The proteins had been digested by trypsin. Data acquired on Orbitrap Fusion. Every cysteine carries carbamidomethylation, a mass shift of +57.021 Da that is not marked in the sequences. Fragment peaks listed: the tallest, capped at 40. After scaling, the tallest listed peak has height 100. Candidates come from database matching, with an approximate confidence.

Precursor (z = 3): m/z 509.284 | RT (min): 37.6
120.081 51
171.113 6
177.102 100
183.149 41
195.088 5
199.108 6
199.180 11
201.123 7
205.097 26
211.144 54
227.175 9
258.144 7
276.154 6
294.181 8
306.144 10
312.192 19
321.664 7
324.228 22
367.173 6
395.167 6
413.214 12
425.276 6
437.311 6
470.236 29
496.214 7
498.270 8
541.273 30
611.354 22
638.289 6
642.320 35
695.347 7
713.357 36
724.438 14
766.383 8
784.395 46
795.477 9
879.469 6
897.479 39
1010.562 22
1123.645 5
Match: GFTPLILAATAGHEK (99%)
Modified residues: none
Calculated mass: 1524.8300 Da
Share of listed intensity explained: 97%
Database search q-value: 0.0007
Residues the ladder does not order: G1-F2, E14-K15
Peak assignments:
- Imm-F, 120.081
- int TP-CO, 171.113
- a2+, 177.102
- int PL-CO, 183.149
- int GH, 195.088
- int TP, 199.108
- int LI-CO, 199.180
- b2+, 205.097
- int PL, 211.144
- int LI, 227.175
- y2-H2O+, 258.144
- y2+, 276.154
- int TPL-H2O, 294.181
- b3+, 306.144
- int TPL, 312.192
- y6++, 321.664
- int PLI, 324.228
- int TAGH, 367.173
- int AGHE, 395.167
- y3+, 413.214
- int TPLI, 425.276
- int PLIL, 437.311
- y4+, 470.236
- b5-H2O+, 498.270
- y5+, 541.273
- b6-H2O+, 611.354
- y6+, 642.320
- y7-H2O+, 695.347
- y7+, 713.357
- b7-H2O+, 724.438
- y8-H2O+, 766.383
- y8+, 784.395
- b8-H2O+, 795.477
- y9-H2O+, 879.469
- y9+, 897.479
- y10+, 1010.562
- y11+, 1123.645